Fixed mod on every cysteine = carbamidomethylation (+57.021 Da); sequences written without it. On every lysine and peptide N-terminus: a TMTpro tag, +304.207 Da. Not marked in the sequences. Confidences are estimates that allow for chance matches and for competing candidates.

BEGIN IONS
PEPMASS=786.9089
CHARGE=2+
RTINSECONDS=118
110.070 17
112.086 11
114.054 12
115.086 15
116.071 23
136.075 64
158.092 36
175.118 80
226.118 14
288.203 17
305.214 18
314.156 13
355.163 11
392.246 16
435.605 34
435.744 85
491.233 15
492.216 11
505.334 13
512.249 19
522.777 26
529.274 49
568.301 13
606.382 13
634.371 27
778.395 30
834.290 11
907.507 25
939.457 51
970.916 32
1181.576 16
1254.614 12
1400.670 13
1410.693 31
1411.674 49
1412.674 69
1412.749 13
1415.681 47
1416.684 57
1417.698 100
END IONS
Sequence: SLEICHPQER, almost certain, 98%
Modifications: only the fixed ones; Calculated monoisotopic mass: 1571.8051 Da; Precursor error: -1.2 ppm; Protein: Acyl-coenzyme A thioesterase 9, mitochondrial (ACOT9, Q9Y305); Species: Homo sapiens; Measured neutral mass: 1571.803 Da
What each peak is:
110.070 imm. H
112.086 imm. R-17
158.092 y1-17
175.118 y1
305.214 intact tag
355.163 int PQE
392.246 b1
505.334 b2
512.249 y4-17
522.777 b6^2
529.274 y4
606.382 a3
634.371 b3
778.395 prec-17^2
939.457 y7
1181.576 y9

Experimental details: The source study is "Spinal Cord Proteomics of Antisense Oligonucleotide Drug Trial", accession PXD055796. organism=Homo sapiens. Recorded for this sample: run type: fraction series; material: spinal cord tissue; extract: high-pH reversed-phase peptide fraction; fraction: 60. The proteins underwent trypsin digestion. Recorded with HCD fragmentation (instrument: Orbitrap Astral).